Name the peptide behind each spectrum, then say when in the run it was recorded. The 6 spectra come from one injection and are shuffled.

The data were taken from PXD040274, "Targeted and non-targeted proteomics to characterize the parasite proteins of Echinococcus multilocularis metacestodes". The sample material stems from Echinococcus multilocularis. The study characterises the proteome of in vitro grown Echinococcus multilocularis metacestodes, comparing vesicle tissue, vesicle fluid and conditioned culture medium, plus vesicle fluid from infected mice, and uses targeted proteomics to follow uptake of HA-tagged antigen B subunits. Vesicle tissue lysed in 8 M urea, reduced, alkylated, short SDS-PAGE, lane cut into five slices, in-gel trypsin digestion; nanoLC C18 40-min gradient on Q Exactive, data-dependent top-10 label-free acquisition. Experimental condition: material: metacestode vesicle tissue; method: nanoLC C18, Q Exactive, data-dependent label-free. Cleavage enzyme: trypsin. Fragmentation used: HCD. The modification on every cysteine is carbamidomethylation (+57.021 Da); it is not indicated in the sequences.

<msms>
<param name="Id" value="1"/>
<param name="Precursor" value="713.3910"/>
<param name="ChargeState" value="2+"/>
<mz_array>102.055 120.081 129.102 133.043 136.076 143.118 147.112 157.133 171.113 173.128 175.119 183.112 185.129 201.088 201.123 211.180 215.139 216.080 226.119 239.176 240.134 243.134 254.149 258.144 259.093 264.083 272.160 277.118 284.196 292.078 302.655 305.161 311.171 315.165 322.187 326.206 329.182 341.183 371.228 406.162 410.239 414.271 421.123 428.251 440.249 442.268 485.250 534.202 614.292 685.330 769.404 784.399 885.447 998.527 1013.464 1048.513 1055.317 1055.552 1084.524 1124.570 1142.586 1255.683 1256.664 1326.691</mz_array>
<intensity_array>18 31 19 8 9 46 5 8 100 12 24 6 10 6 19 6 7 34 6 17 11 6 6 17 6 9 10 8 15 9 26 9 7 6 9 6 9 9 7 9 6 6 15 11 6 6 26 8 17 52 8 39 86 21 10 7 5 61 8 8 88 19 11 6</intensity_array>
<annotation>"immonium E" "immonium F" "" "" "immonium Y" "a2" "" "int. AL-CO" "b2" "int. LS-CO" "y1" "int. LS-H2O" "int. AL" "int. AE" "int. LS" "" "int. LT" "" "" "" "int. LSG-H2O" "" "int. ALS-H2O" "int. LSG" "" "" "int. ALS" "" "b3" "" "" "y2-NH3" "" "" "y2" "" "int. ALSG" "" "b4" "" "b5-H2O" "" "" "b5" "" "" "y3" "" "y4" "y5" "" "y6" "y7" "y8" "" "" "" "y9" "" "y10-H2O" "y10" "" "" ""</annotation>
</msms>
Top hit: VALSGLTVAEYFR (almost certain)
tR = 41.4 min

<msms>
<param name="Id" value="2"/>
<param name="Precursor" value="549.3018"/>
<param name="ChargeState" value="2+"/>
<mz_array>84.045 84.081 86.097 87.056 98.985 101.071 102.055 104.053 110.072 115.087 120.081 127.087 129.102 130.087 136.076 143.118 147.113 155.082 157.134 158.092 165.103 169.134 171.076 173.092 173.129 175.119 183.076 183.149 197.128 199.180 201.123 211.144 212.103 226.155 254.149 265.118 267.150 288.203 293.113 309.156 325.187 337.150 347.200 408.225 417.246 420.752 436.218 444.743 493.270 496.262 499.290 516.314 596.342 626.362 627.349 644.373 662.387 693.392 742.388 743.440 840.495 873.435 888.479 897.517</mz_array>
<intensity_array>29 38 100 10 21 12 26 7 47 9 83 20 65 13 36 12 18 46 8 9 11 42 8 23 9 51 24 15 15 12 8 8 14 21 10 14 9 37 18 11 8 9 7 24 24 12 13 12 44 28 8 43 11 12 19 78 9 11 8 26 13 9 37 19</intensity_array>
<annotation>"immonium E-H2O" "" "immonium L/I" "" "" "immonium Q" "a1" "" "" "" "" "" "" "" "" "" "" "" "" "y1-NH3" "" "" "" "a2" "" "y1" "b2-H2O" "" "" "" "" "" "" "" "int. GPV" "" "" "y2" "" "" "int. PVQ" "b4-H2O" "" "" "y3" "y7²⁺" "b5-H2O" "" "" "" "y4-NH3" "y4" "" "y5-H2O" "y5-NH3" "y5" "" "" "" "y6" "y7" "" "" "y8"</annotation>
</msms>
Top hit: EAGPVQVELR (almost certain)
tR = 24.7 min

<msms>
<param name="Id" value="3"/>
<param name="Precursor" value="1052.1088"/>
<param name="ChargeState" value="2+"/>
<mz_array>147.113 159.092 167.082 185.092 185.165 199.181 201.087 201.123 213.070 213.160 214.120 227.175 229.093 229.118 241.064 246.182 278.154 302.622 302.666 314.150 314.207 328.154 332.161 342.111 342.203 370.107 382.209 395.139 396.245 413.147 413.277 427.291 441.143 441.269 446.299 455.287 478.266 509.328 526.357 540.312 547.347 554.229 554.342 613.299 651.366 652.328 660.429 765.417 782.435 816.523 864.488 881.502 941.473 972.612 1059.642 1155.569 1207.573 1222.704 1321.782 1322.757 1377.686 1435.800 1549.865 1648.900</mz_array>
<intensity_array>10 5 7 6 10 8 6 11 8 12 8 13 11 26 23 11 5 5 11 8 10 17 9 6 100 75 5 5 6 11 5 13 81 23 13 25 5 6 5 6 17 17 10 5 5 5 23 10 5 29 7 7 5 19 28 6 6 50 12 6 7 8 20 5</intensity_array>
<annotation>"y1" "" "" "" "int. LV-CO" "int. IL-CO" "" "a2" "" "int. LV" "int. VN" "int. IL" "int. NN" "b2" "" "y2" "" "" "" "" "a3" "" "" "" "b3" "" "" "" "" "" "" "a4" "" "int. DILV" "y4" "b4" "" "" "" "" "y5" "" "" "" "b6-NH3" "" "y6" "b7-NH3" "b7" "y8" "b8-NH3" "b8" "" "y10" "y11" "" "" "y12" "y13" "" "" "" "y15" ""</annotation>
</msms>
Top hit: LDILVNNVYSGVGVLTSIVK (almost certain)
tR = 49.8 min

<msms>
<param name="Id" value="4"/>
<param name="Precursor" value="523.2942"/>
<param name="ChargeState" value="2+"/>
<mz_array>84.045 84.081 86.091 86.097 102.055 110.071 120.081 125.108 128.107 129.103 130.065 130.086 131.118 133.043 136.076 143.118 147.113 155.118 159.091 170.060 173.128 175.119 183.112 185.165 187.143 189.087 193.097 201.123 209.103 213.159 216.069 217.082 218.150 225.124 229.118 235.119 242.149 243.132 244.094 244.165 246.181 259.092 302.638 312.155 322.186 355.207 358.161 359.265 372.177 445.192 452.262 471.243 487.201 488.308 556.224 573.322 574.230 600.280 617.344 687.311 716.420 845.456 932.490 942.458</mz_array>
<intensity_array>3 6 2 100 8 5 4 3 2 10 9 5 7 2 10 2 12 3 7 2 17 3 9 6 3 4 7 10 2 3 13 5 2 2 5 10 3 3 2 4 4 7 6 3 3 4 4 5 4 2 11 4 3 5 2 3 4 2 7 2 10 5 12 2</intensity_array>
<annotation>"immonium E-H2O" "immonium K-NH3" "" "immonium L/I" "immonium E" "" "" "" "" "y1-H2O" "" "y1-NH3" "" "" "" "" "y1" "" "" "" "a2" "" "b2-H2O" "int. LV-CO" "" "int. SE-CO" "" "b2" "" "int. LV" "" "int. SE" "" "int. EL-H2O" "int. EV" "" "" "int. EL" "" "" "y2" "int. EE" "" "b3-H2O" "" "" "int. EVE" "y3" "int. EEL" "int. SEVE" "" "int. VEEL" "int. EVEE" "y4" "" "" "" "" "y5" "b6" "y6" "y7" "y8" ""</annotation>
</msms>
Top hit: LSEVEELVK (almost certain)
tR = 27.2 min

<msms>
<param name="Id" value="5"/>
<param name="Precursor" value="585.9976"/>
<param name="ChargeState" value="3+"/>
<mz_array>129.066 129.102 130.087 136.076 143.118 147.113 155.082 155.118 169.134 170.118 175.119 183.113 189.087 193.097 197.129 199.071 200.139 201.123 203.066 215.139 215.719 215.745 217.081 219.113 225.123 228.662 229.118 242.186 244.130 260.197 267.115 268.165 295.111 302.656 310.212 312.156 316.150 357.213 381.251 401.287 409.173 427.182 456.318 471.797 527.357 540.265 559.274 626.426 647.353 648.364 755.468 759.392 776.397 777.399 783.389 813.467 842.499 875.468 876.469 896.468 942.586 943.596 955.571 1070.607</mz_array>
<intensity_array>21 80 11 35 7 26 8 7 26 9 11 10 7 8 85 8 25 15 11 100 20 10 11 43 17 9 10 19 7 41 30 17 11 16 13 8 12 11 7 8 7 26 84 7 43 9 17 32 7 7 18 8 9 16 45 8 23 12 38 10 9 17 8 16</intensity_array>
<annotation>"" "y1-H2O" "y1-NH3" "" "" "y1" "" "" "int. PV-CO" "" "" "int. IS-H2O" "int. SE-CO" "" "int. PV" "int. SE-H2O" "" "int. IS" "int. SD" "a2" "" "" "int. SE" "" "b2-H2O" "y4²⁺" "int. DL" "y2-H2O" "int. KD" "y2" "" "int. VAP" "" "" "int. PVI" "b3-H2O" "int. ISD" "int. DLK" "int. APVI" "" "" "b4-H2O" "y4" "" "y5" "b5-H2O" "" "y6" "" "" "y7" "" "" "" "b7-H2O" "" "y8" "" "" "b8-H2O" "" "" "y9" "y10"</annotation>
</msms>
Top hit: EISDLKDISEVAPVIK (almost certain)
tR = 35.5 min

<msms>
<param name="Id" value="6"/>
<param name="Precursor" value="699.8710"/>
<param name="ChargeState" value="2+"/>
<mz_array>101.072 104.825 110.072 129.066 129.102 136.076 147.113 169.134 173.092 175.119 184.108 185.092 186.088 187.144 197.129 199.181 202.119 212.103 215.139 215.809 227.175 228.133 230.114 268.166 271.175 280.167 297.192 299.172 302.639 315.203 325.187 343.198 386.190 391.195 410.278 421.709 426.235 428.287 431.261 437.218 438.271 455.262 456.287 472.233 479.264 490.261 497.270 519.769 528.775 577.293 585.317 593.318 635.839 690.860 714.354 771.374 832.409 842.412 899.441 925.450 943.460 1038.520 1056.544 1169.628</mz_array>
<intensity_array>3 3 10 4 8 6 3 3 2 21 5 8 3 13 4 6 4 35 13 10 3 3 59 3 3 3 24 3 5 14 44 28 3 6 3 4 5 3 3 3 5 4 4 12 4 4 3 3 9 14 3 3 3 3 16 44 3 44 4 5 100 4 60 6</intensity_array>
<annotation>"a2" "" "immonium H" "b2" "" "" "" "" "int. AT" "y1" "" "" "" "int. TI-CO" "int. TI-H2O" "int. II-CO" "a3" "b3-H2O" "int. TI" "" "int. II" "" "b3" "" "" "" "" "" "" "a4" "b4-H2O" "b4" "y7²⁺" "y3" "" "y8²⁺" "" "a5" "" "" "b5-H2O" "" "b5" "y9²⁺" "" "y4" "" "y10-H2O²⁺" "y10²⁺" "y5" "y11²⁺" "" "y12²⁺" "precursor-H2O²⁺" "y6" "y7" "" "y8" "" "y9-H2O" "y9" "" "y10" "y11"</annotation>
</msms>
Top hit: GATIITAGHSVSER (almost certain)
tR = 19.5 min